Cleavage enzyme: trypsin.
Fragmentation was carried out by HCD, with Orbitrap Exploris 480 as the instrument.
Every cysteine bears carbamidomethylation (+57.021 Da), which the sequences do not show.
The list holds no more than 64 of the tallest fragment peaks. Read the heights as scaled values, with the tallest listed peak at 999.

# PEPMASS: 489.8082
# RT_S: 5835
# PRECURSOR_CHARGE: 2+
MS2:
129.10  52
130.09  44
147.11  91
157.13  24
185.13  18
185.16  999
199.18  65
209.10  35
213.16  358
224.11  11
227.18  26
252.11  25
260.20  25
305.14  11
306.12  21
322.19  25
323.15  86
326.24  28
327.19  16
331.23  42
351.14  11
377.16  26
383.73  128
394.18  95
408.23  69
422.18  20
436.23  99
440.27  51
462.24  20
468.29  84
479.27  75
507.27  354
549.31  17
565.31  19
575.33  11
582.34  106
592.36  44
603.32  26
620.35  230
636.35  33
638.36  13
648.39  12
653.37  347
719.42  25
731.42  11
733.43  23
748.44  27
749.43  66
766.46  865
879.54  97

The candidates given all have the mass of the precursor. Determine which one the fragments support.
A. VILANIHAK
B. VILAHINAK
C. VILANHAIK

C.

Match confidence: almost certain
Ion assignments:
| m/z | ion |
|---|---|
| 129.10 | y1-H2O |
| 130.09 | y1-NH3 |
| 147.11 | y1 |
| 157.13 | internal LA-CO |
| 185.13 | internal LA |
| 185.16 | a2 |
| 199.18 | internal IL-CO |
| 209.10 | internal HA |
| 213.16 | b2 |
| 224.11 | internal NH-CO |
| 227.18 | internal IL |
| 252.11 | internal NH |
| 260.20 | y2 |
| 322.19 | internal HAI |
| 323.15 | internal ANH |
| 326.24 | b3 |
| 327.19 | y6^2 |
| 331.23 | y3 |
| 383.73 | y7^2 |
| 394.18 | internal ANHA |
| 436.23 | internal LANH |
| 440.27 | y8^2 |
| 468.29 | y4 |
| 565.31 | y5-NH3 |
| 582.34 | y5 |
| 636.35 | y6-NH3 |
| 648.39 | b6 |
| 653.37 | y6 |
| 719.42 | b7 |
| 749.43 | y7-NH3 |
| 766.46 | y7 |
| 879.54 | y8 |